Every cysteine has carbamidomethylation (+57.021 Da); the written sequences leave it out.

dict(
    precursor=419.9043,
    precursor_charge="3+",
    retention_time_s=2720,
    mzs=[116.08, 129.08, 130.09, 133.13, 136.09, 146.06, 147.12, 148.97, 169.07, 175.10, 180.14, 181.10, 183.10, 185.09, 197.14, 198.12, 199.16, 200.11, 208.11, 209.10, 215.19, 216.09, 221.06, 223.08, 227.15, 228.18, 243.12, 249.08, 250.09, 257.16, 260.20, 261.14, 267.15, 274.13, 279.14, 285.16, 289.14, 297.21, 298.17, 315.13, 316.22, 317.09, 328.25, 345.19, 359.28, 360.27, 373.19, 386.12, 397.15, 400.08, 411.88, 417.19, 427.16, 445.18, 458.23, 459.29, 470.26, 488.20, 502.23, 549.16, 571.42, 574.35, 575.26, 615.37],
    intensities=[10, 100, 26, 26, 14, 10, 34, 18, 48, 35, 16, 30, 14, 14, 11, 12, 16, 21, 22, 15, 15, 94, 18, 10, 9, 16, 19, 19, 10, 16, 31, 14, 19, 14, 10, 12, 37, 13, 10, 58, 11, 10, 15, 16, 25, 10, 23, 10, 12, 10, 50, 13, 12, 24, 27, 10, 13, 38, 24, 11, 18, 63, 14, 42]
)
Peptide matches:
- AKAGCPVSQVLK: confident
Calculated mass: 1256.6911 Da
Cleavages seen: 7 of 11
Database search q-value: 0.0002
Taxon: Escherichia coli
Neutral mass: 1256.691 Da
Order not shown by the fragments: A1-K2, G4-C5, P6-V7, S8-Q9
Labelled peaks: 129.08 -> y1-H2O, 136.09 -> b3++, 147.12 -> y1, 183.10 -> b2-NH3, 200.11 -> b2, 243.12 -> y2-NH3 or a3, 260.20 -> y2, 328.25 -> b4 or y6-H2O++, 359.28 -> y3, 470.26 -> b5-H2O or y4-NH3, 488.20 -> b5, 574.35 -> y5, 575.26 -> y5 iso1

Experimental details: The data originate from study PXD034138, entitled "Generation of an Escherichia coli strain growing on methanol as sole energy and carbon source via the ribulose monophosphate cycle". The sample originates from Escherichia coli. Conditions of this sample: material: cells. Proteins were cut into peptides with trypsin. Run on Orbitrap Fusion Lumos. Expect fragment mass errors of up to 0.5 m/z.